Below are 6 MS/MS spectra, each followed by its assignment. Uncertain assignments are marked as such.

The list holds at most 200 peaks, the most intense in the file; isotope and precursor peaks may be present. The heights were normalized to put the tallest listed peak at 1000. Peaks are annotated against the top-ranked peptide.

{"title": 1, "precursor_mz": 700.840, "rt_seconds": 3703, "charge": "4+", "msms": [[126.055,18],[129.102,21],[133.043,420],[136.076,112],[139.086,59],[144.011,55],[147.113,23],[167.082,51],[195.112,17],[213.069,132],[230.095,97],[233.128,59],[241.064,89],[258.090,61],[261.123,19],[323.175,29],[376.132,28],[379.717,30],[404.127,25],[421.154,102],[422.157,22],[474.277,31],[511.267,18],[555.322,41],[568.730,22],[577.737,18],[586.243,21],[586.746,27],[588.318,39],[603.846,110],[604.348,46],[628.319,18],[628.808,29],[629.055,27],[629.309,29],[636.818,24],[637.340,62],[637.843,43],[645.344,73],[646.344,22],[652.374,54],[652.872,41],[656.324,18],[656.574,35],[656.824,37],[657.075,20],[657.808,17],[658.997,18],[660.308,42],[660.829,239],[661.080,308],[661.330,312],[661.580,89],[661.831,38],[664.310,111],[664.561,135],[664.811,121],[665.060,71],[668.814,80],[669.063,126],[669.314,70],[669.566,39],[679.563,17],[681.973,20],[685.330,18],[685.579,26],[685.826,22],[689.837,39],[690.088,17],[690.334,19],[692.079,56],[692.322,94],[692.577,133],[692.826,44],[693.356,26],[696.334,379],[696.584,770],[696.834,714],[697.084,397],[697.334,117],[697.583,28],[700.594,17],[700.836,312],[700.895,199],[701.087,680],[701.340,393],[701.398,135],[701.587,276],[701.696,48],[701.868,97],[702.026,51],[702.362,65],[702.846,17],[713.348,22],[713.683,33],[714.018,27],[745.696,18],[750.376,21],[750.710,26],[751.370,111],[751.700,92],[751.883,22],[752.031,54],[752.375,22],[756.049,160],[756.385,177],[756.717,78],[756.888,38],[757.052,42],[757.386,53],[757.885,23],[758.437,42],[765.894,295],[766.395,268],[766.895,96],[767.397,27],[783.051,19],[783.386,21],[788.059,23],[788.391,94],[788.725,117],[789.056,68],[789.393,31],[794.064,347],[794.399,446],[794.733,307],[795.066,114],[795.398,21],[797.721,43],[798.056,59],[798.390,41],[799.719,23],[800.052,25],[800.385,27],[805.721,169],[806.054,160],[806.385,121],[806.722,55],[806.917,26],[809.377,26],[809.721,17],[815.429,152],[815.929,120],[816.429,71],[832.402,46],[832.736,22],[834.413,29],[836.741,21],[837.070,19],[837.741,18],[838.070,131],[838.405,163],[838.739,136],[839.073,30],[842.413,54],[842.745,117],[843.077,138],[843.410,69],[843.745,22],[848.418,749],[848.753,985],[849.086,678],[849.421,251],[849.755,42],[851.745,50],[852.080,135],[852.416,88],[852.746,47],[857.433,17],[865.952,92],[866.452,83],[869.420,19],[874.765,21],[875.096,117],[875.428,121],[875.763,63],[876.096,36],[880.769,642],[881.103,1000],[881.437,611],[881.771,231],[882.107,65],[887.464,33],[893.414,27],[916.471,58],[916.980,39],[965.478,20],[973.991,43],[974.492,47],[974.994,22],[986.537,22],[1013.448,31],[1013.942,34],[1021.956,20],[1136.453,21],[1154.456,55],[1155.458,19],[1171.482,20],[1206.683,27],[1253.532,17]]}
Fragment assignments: 147.113 -> y1 +K, 474.277 -> y4 +GNR, 588.318 -> y5 +N, 645.344 -> y6 +G, 323.175 -> y6 2+, 379.717 -> y7 2+ +L, 887.464 -> y8 +E, 986.537 -> y9 +V, 637.340 -> y11 2+ +MR, 765.894 -> y13 2+ +EQ, 815.429 -> y14 2+ +V, 865.952 -> y15 2+ +T, 916.471 -> y16 2+ +T, 973.991 -> y17 2+ +D, 756.049 -> y19 3+ +YR, 794.064 -> y20 3+ +N, 848.418 -> y21 3+ +Y, 880.769 -> y22 3+ +P, 660.829 -> y22 4+, 258.090 -> b2 +C[Carbamidomethyl]P, 421.154 -> b3 +Y, 1171.482 -> b9, 586.243 -> b9 2+, 1021.956 -> b16 2+, 129.102 -> y1-H2O, 628.319 -> y6-NH3, 806.917 -> y14-NH3 2+, 857.433 -> y15-NH3 2+, 965.478 -> y17-NH3 2+, 1154.456 -> b9-NH3, 577.737 -> b9-NH3 2+, 1253.532 -> b10-NH3, 1013.448 -> b16-NH3 2+, 133.043 -> a1, 230.095 -> a2, 696.334 -> prec-H2O 4+, 696.584 -> prec-NH3 4+, 700.836 -> prec 4+, 233.128 -> int. PY-CO, 261.123 -> int. PY, 136.076 -> Imm-Y, 422.157 -> b3 isotope, 586.746 -> b9 2+ isotope, 637.843 -> y11 2+ isotope, 646.344 -> y6 isotope, 661.080 -> y22 4+ isotope, 661.330 -> y22 4+ 2nd isotope, 661.580 -> y22 4+ 3rd isotope, 696.834 -> prec-NH3 4+ isotope, 697.084 -> prec-NH3 4+ 2nd isotope, 697.334 -> prec-NH3 4+ 3rd isotope, 701.087 -> prec 4+ isotope, 701.340 -> prec 4+ 2nd isotope, 701.587 -> prec 4+ 3rd isotope, 756.385 -> y19 3+ isotope, 756.717 -> y19 3+ 2nd isotope, 757.052 -> y19 3+ 3rd isotope, 766.395 -> y13 2+ isotope, 766.895 -> y13 2+ 2nd isotope, 767.397 -> y13 2+ 3rd isotope, 794.399 -> y20 3+ isotope, 794.733 -> y20 3+ 2nd isotope, 795.066 -> y20 3+ 3rd isotope, 815.929 -> y14 2+ isotope, 816.429 -> y14 2+ 2nd isotope, 848.753 -> y21 3+ isotope, 849.086 -> y21 3+ 2nd isotope, 849.421 -> y21 3+ 3rd isotope, 866.452 -> y15 2+ isotope, 881.103 -> y22 3+ isotope, 881.437 -> y22 3+ 2nd isotope, 881.771 -> y22 3+ 3rd isotope, 916.980 -> y16 2+ isotope, 974.492 -> y17 2+ isotope, 974.994 -> y17 2+ 2nd isotope, 1013.942 -> b16-NH3 2+ isotope, 1155.458 -> b9-NH3 isotope
ID: C[Carbamidomethyl]PYNYRDTTVEQMRVELGNGNRK [very strong, 99%]
Calculated monoisotopic mass: 2799.3181 Da
Backbone bonds with an ion: 17 of 22
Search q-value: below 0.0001
Measured neutral mass: 2799.331 Da

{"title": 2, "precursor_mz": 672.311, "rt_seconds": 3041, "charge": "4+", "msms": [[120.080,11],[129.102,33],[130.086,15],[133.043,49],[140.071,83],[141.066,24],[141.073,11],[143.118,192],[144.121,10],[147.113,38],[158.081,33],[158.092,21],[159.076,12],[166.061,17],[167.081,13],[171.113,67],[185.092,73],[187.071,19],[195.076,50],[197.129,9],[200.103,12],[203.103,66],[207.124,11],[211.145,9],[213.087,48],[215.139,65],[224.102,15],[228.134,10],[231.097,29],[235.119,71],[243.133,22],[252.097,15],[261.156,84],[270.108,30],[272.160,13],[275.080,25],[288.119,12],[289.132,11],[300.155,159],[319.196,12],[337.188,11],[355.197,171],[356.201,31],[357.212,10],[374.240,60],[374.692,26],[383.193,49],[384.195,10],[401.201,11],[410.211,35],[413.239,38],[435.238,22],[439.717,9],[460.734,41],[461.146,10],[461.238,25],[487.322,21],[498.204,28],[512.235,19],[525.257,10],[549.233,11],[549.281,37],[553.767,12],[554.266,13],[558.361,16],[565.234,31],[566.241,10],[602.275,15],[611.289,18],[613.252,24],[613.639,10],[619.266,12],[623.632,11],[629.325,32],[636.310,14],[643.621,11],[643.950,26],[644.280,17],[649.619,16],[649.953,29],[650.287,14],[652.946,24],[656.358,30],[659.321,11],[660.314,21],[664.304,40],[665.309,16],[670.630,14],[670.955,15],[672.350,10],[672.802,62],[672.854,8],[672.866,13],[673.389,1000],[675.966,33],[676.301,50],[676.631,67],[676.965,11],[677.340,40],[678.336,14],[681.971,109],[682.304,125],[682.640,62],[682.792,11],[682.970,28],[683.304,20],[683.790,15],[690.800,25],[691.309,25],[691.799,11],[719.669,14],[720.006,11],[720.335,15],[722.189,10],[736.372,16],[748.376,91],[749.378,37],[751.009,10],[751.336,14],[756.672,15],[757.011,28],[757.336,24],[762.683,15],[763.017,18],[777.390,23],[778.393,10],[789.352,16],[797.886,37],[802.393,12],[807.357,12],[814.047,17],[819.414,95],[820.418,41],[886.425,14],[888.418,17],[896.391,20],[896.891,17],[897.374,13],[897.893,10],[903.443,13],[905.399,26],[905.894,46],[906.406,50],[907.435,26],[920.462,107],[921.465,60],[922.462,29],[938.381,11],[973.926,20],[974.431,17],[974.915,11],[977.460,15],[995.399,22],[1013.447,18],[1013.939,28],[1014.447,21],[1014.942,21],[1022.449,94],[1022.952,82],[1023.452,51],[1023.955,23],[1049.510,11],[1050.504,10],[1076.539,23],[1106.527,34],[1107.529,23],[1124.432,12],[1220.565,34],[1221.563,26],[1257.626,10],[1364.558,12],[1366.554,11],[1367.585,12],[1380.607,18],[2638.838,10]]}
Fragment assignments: 147.113 -> y1 +K, 435.238 -> y3 +C[Carbamidomethyl]K, 549.281 -> y4 +N, 677.340 -> y5 +Q, 748.376 -> y6 +A, 374.692 -> y6 2+, 819.414 -> y7 +A, 410.211 -> y7 2+, 920.462 -> y8 +T, 460.734 -> y8 2+, 1049.510 -> y9 +E, 525.257 -> y9 2+, 1106.527 -> y10 +G, 553.767 -> y10 2+, 1220.565 -> y11 +N, 1380.607 -> y12 +C[Carbamidomethyl], 690.800 -> y12 2+, 905.399 -> y16 2+, 973.926 -> y17 2+ +H, 649.619 -> y17 3+, 1022.449 -> y18 2+ +P, 681.971 -> y18 3+, 719.669 -> y19 3+ +I, 762.683 -> y20 3+ +E, 231.097 -> b2 +ET, 288.119 -> b3 +G, 401.201 -> b4 +I, 129.102 -> y1-H2O, 130.086 -> y1-NH3, 660.314 -> y5-NH3, 802.393 -> y7-NH3, 903.443 -> y8-NH3, 602.275 -> y11-NH3 2+, 896.391 -> y16-H2O 2+, 1013.447 -> y18-H2O 2+, 1013.939 -> y18-NH3 2+, 213.087 -> b2-H2O, 270.108 -> b3-H2O, 383.193 -> b4-H2O, 512.235 -> b5-H2O, 203.103 -> a2, 272.160 -> int. TGI, 300.155 -> int. GIE, 413.239 -> int. GIEI, 461.146 -> int. C[Carbamidomethyl]NGE, 565.234 -> int. PHSQD, 664.304 -> int. PHSQDV, 133.043 -> Imm-C(cam), 384.195 -> b4-H2O isotope, 461.238 -> y8 2+ isotope, 554.266 -> y10 2+ isotope, 566.241 -> int. PHSQD isotope, 649.953 -> y17 3+ isotope, 650.287 -> y17 3+ 2nd isotope, 665.309 -> int. PHSQDV isotope, 682.304 -> y18 3+ isotope, 682.640 -> y18 3+ 2nd isotope, 682.970 -> y18 3+ 3rd isotope, 720.006 -> y19 3+ isotope, 720.335 -> y19 3+ 2nd isotope, 749.378 -> y6 isotope, 763.017 -> y20 3+ isotope, 820.418 -> y7 isotope, 896.891 -> y16-H2O 2+ isotope, 905.894 -> y16 2+ isotope, 921.465 -> y8 isotope, 922.462 -> y8 2nd isotope, 974.431 -> y17 2+ isotope, 1014.447 -> y18-NH3 2+ isotope, 1014.942 -> y18-NH3 2+ 2nd isotope, 1022.952 -> y18 2+ isotope, 1023.452 -> y18 2+ 2nd isotope, 1023.955 -> y18 2+ 3rd isotope, 1050.504 -> y9 isotope, 1107.529 -> y10 isotope, 1221.563 -> y11 isotope
ID: ETGIEIPHSQDVC[Carbamidomethyl]NGETAAQNC[Carbamidomethyl]KK [very strong, 99%]
Calculated monoisotopic mass: 2685.2123 Da
Backbone bonds with an ion: 18 of 23
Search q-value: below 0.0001
Measured neutral mass: 2685.215 Da

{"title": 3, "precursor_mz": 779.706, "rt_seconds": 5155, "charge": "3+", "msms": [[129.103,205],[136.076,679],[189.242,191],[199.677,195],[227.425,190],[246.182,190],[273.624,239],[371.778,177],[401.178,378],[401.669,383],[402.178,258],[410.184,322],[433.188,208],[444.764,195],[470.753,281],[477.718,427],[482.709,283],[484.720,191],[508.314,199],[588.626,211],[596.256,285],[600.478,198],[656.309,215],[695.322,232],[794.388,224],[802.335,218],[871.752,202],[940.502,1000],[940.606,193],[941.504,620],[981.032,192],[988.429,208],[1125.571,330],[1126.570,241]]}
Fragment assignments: 246.182 -> y2 +VK, 508.314 -> y4 +YV, 940.502 -> y8, 470.753 -> y8 2+, 1125.571 -> y10 +NA, 410.184 -> b6 2+, 129.103 -> y1-H2O, 802.335 -> b6-NH3, 401.178 -> b6-H2O 2+, 401.669 -> b6-NH3 2+, 482.709 -> b7-H2O 2+, 988.429 -> b16-NH3 2+, 433.188 -> int. PMGF, 596.256 -> int. PMGFY, 695.322 -> int. PMGFYV, 136.076 -> Imm-Y, 941.504 -> y8 isotope, 1126.570 -> y10 isotope
ID: QMQRQM[Oxidation]YVMNAPMGFYVVK [weak, 45%] / QM[Oxidation]QRQMYVMNAPMGFYVVK [weak, 40%]
The doubt is over which residue is modified.
Measured neutral mass: 2336.096 Da

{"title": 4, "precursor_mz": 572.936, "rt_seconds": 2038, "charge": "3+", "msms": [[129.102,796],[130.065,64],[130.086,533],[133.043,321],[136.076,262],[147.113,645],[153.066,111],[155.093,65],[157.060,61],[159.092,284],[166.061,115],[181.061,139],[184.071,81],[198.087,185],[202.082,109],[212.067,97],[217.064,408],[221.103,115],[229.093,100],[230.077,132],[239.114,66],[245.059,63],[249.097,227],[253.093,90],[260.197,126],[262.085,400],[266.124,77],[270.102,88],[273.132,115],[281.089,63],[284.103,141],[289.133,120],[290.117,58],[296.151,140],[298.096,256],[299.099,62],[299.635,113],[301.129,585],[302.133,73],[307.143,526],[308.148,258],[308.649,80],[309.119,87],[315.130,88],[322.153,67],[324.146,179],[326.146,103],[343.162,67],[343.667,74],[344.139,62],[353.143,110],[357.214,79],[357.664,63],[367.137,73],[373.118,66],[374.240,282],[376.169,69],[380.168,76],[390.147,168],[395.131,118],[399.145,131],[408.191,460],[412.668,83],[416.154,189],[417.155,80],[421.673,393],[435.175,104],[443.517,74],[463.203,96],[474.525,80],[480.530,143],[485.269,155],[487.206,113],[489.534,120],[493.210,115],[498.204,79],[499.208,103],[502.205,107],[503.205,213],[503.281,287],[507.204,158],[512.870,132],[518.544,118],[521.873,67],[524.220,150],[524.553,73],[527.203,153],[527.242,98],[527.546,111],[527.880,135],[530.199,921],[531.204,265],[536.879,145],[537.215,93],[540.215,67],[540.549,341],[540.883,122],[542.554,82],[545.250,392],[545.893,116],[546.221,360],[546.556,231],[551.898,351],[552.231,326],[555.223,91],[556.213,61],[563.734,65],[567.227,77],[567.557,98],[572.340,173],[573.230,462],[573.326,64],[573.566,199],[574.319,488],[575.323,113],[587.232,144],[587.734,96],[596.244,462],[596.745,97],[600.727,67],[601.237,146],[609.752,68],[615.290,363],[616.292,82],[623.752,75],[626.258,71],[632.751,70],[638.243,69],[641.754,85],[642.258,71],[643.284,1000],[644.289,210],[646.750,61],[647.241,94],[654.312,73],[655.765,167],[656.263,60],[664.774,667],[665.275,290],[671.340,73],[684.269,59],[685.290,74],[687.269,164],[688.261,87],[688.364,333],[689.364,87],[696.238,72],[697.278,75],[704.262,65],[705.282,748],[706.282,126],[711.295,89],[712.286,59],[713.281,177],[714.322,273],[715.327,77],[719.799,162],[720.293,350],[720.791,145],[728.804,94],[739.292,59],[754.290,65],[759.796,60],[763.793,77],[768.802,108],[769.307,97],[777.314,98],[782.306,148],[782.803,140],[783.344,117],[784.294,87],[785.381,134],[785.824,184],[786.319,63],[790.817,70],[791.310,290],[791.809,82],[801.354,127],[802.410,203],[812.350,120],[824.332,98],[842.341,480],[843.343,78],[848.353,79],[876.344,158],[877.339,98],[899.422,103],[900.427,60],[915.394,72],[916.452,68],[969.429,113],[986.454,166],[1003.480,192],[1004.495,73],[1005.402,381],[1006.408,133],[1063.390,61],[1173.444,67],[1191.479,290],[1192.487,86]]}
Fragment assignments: 147.113 -> y1 +K, 260.197 -> y2 +L, 374.240 -> y3 +N, 503.281 -> y4 +E, 688.364 -> y6 +NA, 802.410 -> y7 +N, 916.452 -> y8 +N, 1003.480 -> y9 +S, 301.129 -> b2 +YH, 416.154 -> b3 +D, 530.199 -> b4 +N, 643.284 -> b5 +I, 714.322 -> b6 +A, 357.664 -> b6 2+, 801.354 -> b7 +S, 915.394 -> b8 +N, 129.102 -> y1-H2O, 130.086 -> y1-NH3, 357.214 -> y3-NH3, 485.269 -> y4-H2O, 671.340 -> y6-NH3, 785.381 -> y7-NH3, 899.422 -> y8-NH3, 986.454 -> y9-NH3, 626.258 -> b5-NH3, 783.344 -> b7-H2O, 563.734 -> b10-NH3 2+, 720.293 -> b13-H2O 2+, 273.132 -> a2, 502.205 -> a4, 615.290 -> a5, 315.130 -> int. NAE, 343.162 -> int. DNI, 367.137 -> int. HDN, 136.076 -> Imm-Y, 302.133 -> b2 isotope, 417.155 -> b3 isotope, 531.204 -> b4 isotope, 616.292 -> a5 isotope, 644.289 -> b5 isotope, 689.364 -> y6 isotope, 715.327 -> b6 isotope, 720.791 -> b13-H2O 2+ isotope, 900.427 -> y8-NH3 isotope
ID: YHDNIASNNNAENLK [very strong, 99%]
Calculated monoisotopic mass: 1715.7863 Da
Backbone bonds with an ion: 12 of 14
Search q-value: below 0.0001
Measured neutral mass: 1715.786 Da

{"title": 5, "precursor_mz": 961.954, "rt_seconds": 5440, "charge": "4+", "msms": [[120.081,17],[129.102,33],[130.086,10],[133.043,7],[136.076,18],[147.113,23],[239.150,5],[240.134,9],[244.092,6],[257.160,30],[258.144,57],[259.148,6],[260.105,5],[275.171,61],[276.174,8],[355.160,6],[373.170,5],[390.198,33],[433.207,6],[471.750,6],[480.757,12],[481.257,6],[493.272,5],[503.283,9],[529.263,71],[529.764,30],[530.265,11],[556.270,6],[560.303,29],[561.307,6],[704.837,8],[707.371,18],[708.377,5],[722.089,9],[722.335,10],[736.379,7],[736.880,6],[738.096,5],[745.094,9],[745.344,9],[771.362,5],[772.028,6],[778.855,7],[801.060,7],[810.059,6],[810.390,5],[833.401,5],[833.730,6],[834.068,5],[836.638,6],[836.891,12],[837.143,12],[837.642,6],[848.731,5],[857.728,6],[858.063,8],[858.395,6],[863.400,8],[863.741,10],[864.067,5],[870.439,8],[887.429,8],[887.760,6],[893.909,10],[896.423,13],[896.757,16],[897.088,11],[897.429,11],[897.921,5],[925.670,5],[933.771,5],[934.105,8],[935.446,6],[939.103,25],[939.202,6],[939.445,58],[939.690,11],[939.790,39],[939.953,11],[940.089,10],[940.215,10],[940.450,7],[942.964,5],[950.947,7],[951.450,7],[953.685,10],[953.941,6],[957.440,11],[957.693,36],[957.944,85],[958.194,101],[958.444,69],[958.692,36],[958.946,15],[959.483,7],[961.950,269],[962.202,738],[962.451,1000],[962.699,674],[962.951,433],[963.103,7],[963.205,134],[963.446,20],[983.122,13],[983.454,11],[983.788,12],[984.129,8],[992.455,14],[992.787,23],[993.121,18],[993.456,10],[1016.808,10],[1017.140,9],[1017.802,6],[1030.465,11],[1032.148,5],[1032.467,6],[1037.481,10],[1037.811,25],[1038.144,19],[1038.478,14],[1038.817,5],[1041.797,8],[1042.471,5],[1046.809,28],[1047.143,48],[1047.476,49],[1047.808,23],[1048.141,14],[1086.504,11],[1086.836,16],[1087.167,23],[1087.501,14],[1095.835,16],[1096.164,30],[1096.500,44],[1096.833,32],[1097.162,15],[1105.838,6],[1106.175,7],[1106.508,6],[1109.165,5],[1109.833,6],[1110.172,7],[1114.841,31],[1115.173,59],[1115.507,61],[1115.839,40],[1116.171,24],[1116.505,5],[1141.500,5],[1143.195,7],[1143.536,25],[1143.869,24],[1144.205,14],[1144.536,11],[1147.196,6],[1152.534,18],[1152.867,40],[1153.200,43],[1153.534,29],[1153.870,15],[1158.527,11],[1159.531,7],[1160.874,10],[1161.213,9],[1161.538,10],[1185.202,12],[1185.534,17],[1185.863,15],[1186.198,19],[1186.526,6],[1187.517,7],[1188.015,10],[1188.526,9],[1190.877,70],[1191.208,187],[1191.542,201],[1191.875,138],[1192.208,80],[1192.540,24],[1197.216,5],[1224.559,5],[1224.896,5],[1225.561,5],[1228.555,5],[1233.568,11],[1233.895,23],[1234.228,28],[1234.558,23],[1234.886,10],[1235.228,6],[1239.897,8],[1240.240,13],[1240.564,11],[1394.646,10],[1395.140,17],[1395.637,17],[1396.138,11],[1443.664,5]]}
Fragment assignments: 147.113 -> y1 +K, 275.171 -> y2 +Q, 390.198 -> y3 +D, 503.283 -> y4 +L, 560.303 -> y5 +G, 707.371 -> y6 +F, 870.439 -> y7 +Y, 1030.465 -> y8 +C[Carbamidomethyl], 1158.527 -> y9 +Q, 1187.517 -> y18 2+, 1394.646 -> y22 2+, 260.105 -> b2 +VC[Carbamidomethyl], 471.750 -> b7 2+, 529.263 -> b8 2+ +D, 736.379 -> b12 2+, 942.964 -> b15 2+ +PC[Carbamidomethyl]R, 810.059 -> b19 3+, 863.400 -> b20 3+ +C[Carbamidomethyl], 896.423 -> b21 3+ +V, 939.103 -> b22 3+ +Q, 992.455 -> b23 3+ +C[Carbamidomethyl], 1046.809 -> b24 3+ +Y, 1095.835 -> b25 3+ +F, 1114.841 -> b26 3+ +G, 1152.534 -> b27 3+ +L, 1190.877 -> b28 3+ +D, 1233.568 -> b29 3+ +Q, 129.102 -> y1-H2O, 130.086 -> y1-NH3, 257.160 -> y2-H2O, 258.144 -> y2-NH3, 373.170 -> y3-NH3, 1141.500 -> y9-NH3, 556.270 -> b9-NH3 2+, 957.440 -> prec-H2O 4+, 957.693 -> prec-NH3 4+, 961.950 -> prec 4+, 244.092 -> int. DQ, 433.207 -> int. FGLD, 120.081 -> Imm-F, 133.043 -> Imm-C(cam), 136.076 -> Imm-Y, 259.148 -> y2-NH3 isotope, 276.174 -> y2 isotope, 529.764 -> b8 2+ isotope, 530.265 -> b8 2+ 2nd isotope, 561.307 -> y5 isotope, 708.377 -> y6 isotope, 736.880 -> b12 2+ isotope, 810.390 -> b19 3+ isotope, 863.741 -> b20 3+ isotope, 896.757 -> b21 3+ isotope, 897.088 -> b21 3+ 2nd isotope, 897.429 -> b21 3+ 3rd isotope, 939.445 -> b22 3+ isotope, 957.944 -> prec-NH3 4+ isotope, 958.194 -> prec-NH3 4+ 2nd isotope, 958.444 -> prec-NH3 4+ 3rd isotope, 962.202 -> prec 4+ isotope, 962.451 -> prec 4+ 2nd isotope, 962.699 -> prec 4+ 3rd isotope, 992.787 -> b23 3+ isotope, 993.121 -> b23 3+ 2nd isotope, 993.456 -> b23 3+ 3rd isotope, 1047.143 -> b24 3+ isotope, 1047.476 -> b24 3+ 2nd isotope, 1047.808 -> b24 3+ 3rd isotope, 1096.164 -> b25 3+ isotope, 1096.500 -> b25 3+ 2nd isotope, 1096.833 -> b25 3+ 3rd isotope, 1115.173 -> b26 3+ isotope, 1115.507 -> b26 3+ 2nd isotope, 1115.839 -> b26 3+ 3rd isotope, 1152.867 -> b27 3+ isotope, 1153.200 -> b27 3+ 2nd isotope, 1153.534 -> b27 3+ 3rd isotope, 1159.531 -> y9 isotope, 1188.015 -> y18 2+ isotope, 1188.526 -> y18 2+ 2nd isotope, 1191.208 -> b28 3+ isotope, 1191.542 -> b28 3+ 2nd isotope, 1191.875 -> b28 3+ 3rd isotope, 1233.895 -> b29 3+ isotope, 1234.228 -> b29 3+ 2nd isotope, 1234.558 -> b29 3+ 3rd isotope, 1395.140 -> y22 2+ isotope, 1395.637 -> y22 2+ 2nd isotope, 1396.138 -> y22 2+ 3rd isotope
ID: VC[Carbamidomethyl]LERQRDAVLMPC[Carbamidomethyl]RHFC[Carbamidomethyl]VC[Carbamidomethyl]VQC[Carbamidomethyl]YFGLDQK [very strong, 98%]
Calculated monoisotopic mass: 3843.7711 Da
Backbone bonds with an ion: 16 of 29
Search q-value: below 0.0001
Measured neutral mass: 3843.787 Da

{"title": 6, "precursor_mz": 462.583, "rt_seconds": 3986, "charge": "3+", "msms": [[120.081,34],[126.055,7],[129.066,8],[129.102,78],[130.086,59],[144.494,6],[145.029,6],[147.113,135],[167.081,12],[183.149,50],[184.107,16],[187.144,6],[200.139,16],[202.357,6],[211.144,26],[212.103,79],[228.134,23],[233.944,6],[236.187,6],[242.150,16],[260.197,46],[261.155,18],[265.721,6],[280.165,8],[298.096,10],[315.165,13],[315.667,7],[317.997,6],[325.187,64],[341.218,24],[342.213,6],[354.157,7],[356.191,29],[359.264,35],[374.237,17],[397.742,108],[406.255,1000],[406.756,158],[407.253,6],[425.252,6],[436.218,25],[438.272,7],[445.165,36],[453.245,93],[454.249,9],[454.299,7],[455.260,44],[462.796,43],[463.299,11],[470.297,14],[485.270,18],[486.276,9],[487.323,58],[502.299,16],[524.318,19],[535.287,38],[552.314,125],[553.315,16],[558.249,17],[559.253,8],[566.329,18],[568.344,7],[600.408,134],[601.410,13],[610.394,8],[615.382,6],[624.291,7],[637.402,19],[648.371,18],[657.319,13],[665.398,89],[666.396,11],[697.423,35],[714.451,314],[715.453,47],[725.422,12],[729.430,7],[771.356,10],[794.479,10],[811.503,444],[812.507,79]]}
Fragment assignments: 147.113 -> y1 +K, 261.155 -> y2 +N, 374.237 -> y3 +L, 502.299 -> y4 +Q, 615.382 -> y5 +L, 729.430 -> y6 +N, 445.165 -> b3 +FC[Carbamidomethyl]H, 558.249 -> b4 +L, 657.319 -> b5 +V, 771.356 -> b6 +N, 129.102 -> y1-H2O, 130.086 -> y1-NH3, 485.270 -> y4-NH3, 120.081 -> Imm-F, 486.276 -> y4-NH3 isotope, 559.253 -> b4 isotope
ID: FC[Carbamidomethyl]HLVNLQLNK [strong, 90%]
Calculated monoisotopic mass: 1384.7285 Da
Backbone bonds with an ion: 8 of 10
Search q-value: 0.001
Measured neutral mass: 1384.727 Da

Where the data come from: The proteins underwent trypsin digestion. The mass spectrometer used was Orbitrap Exploris 480, with HCD as the fragmentation method.